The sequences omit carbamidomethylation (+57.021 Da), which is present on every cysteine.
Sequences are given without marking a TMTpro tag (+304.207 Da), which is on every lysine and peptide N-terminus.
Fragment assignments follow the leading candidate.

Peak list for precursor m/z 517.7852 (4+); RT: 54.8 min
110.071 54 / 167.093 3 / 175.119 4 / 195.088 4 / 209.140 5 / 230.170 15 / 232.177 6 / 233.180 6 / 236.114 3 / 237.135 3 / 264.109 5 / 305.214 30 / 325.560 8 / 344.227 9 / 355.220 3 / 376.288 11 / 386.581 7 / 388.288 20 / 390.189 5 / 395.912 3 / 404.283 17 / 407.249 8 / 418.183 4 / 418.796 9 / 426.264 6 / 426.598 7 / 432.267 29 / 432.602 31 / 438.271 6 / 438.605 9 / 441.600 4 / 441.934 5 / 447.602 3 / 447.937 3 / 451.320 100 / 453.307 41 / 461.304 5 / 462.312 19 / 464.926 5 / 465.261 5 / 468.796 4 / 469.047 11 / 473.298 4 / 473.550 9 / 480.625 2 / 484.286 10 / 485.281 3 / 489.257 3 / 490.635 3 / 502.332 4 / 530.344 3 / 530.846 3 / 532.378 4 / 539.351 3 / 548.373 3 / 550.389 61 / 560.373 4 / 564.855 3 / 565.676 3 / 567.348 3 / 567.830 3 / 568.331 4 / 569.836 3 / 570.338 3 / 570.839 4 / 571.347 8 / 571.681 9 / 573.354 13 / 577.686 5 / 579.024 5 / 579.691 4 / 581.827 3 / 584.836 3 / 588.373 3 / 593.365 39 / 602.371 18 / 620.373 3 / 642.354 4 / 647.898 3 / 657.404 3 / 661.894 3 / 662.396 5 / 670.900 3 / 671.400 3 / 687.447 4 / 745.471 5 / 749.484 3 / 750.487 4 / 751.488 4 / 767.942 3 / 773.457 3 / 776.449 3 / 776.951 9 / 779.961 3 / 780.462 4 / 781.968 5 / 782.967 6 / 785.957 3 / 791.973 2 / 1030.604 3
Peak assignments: y1 = 451.32, y2 = 550.39, imm(H) = 110.07, b3-H3PO4++ = 453.31, tag ion = 305.21, b1 = 404.28, a1 = 376.29, y7-H3PO4++ = 484.29, b2++ = 418.80, y3++ = 344.23, y5-H3PO4++ = 407.25, b7-H3PO4++ = 642.35, y3 = 687.45, y2-H2O = 532.38, b5-H3PO4++ isotope = 530.85, b5-H3PO4++ = 530.34
Leading candidate: VKS[Phospho]PGS[Phospho]GHVK
Est. probability: 99%
Not ruled out: -
Mods: phosphorylation on S3 and phosphorylation on S6
Formula: C67[13C]21H151N17[15N]6O28P2
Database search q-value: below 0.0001
Protein: Tripartite motif-containing protein 2 (TRIM2, Q9C040)
Protein's organism: Homo sapiens
Neutral mass: 2067.112 Da

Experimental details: organism=Homo sapiens. Recorded for this sample: material: cortical organoids. The protease here was trypsin. The instrument was Orbitrap Fusion Lumos, and the fragmentation method was HCD.